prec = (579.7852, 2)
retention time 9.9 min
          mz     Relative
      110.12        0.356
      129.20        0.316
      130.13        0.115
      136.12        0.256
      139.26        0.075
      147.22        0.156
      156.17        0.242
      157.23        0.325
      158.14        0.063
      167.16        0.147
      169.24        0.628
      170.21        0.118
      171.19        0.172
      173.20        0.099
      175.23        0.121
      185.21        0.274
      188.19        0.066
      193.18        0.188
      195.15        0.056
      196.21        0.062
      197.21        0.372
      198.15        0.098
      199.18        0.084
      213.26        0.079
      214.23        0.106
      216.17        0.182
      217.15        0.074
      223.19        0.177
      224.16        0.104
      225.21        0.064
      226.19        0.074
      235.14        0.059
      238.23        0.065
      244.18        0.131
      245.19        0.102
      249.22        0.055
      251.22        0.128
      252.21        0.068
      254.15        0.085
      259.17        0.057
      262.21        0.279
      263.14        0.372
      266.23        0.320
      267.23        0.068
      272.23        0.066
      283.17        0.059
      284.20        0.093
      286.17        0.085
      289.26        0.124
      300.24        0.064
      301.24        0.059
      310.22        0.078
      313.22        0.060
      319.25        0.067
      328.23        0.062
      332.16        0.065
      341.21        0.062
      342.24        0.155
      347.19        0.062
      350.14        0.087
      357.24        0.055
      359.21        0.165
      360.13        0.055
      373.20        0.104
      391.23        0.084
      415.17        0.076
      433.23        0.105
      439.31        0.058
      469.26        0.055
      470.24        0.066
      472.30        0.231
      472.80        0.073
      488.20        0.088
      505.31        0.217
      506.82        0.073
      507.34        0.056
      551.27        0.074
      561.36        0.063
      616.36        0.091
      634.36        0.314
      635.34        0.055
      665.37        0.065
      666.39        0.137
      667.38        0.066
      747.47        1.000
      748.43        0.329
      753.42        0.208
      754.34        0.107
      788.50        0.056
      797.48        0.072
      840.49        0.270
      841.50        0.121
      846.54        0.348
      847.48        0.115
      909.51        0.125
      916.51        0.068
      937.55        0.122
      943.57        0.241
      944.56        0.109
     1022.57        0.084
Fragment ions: 147.22 = y1 +K; 262.21 = y2 +D; 391.23 = y3 +E; 505.31 = y4 +N; 634.36 = y5 +E; 747.47 = y6 +L; 846.54 = y7 +V; 943.57 = y8 +P; 472.30 = y8^2; 129.20 = b2 +AG; 216.17 = b3 +S; 313.22 = b4 +P; 244.18 = y2-18; 616.36 = y5-18; 507.34 = b6-18; 188.19 = a3; 635.34 = y5+i; 748.43 = y6+i; 847.48 = y7+i; 944.56 = y8+i
Proposed peptide: AGSPVLENEDK (99%)
Modified residues: none
Precursor mass error: -0.5 ppm
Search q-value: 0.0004
Termini: one end was not made by the enzyme
Stretches of unproven order: A1-G2

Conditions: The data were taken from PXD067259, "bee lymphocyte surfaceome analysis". Species of origin: Apis mellifera. Conditions of this sample: material: hemocytes; extract: cell-surface tryptic shaving peptides. Digestion protease: trypsin. The fragmentation method was HCD, and the measurements were made on Orbitrap Exploris 240. Low-resolution MS/MS; allow 0.5 m/z on fragment masses.